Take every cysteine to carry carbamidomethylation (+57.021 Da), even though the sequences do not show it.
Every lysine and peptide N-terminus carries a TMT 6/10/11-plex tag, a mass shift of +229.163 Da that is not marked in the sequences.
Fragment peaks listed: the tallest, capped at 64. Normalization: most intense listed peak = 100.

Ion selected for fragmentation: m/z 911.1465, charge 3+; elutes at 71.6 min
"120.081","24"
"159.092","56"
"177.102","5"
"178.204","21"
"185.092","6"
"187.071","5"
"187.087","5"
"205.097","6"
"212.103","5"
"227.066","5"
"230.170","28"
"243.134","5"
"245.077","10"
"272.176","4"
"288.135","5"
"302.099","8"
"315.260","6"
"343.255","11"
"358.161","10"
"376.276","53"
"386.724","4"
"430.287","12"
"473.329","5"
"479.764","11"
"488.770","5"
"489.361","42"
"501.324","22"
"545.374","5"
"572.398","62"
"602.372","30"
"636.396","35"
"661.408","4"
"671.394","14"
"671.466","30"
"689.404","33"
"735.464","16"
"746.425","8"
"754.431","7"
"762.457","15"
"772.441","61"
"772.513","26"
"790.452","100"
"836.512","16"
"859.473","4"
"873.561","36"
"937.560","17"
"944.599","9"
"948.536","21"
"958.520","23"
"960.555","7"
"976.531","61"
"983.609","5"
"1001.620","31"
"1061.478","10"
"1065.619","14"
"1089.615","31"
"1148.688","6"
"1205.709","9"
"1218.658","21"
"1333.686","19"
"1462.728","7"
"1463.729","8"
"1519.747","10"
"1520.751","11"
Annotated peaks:
* 376.276 = y(1)
* 489.361 = y(2)
* 636.396 = y(3)
* 735.464 = y(4)
* 836.512 = y(5)
* 937.560 = y(6)
* 1065.619 = y(8)
* 343.255 = b(1)
* 430.287 = b(2)
* 501.324 = b(3)
* 602.372 = b(4)
* 689.404 = b(5)
* 790.452 = b(6)
* 976.531 = b(7)
* 1089.615 = b(8)
* 1218.658 = b(9)
* 1333.686 = b(10)
* 1462.728 = b(11)
* 1519.747 = b(12)
* 572.398 = y(3)-CH4SO
* 671.466 = y(4)-CH4SO
* 772.513 = y(5)-CH4SO
* 873.561 = y(6)-CH4SO
* 944.599 = y(7)-CH4SO
* 1001.620 = y(8)-CH4SO
* 1148.688 = y(9)-CH4SO
* 1205.709 = y(10)-CH4SO
* 671.394 = b(5)-H2O
* 772.441 = b(6)-H2O
* 958.520 = b(7)-H2O
* 315.260 = a(1)
* 473.329 = a(3)
* 661.408 = a(5)
* 762.457 = a(6)
* 948.536 = a(7)
* 177.102 = internal GF-CO
* 187.071 = internal EG
* 205.097 = internal GF
* 227.066 = internal ED-H2O
* 243.134 = internal LE
* 245.077 = internal ED
* 288.135 = internal TW
* 302.099 = internal DEG
* 358.161 = internal LED
* 120.081 = F immonium
* 159.092 = W immonium
* 230.170 = whole tag
* 1463.729 = b(11) 13C
* 1520.751 = b(12) 13C
Best match: LSATSTWLEDEGFGATTVM(+15.99)LK - very strong
Elemental formula: C116[13C]8H197N25[15N]2O39S
Mass error: -0.6 ppm
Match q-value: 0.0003
From protein: Hypoxia up-regulated protein 1 (Hyou1, Q9JKR6)
Location: 775-795
Precursor neutral mass: 2730.418 Da
Residues the ladder does not order: G14-A15

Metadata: Organism: Mus musculus. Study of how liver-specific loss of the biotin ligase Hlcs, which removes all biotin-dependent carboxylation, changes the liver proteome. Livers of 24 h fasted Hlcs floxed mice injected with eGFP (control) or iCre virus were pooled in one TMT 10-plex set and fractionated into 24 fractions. Sample details: run type: fraction series; material: liver; genotype: Hlcs floxed; time: 24 h fasted; tmt mix: eGFP-injected control and iCre-injected Hlcs liver knockout; fraction: 8. Proteolysis: trypsin. The instrument in this experiment was Orbitrap Fusion Lumos; ions were fragmented by HCD.